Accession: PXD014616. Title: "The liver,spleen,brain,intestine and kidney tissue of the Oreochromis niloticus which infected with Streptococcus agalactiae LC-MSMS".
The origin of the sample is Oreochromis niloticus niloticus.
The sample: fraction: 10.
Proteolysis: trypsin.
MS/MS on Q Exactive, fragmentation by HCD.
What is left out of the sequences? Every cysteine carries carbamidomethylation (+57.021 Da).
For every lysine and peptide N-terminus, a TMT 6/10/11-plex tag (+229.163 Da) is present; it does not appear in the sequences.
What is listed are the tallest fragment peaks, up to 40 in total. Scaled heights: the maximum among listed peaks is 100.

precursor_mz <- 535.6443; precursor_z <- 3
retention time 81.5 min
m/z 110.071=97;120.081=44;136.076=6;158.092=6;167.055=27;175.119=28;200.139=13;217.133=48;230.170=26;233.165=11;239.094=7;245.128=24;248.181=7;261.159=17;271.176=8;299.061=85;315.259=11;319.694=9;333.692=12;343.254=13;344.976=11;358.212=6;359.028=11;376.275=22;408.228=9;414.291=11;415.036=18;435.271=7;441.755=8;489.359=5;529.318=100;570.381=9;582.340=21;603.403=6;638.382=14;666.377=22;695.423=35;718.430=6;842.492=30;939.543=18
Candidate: IADHPFLFFIR (confidence 99%)
Mods: only the fixed ones
Formula: C77[13C]4H118N17[15N]O16
Calculated monoisotopic mass: 1603.9078 Da
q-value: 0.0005
Neutral mass: 1603.911 Da
Stretches of unproven order: F9-I10
Fragment ions:
m/z 110.071=97 immonium H;120.081=44 immonium F;136.076=6 none;158.092=6 y1-NH3+;167.055=27 none;175.119=28 y1+;200.139=13 none;217.133=48 int PF-CO;230.170=26 tag ion;233.165=11 int FL-CO;239.094=7 none;245.128=24 int PF;248.181=7 none;261.159=17 int FL;271.176=8 y2-NH3+;299.061=85 none;315.259=11 a1+;319.694=9 none;333.692=12 b4++;343.254=13 b1+;344.976=11 none;358.212=6 int PFL;359.028=11 none;376.275=22 none;408.228=9 int FLF;414.291=11 b2+;415.036=18 none;435.271=7 y3+;441.755=8 none;489.359=5 none;529.318=100 b3+;570.381=9 none;582.340=21 y4+;603.403=6 none;638.382=14 a4+;666.377=22 b4+;695.423=35 y5+;718.430=6 none;842.492=30 y6+;939.543=18 y7+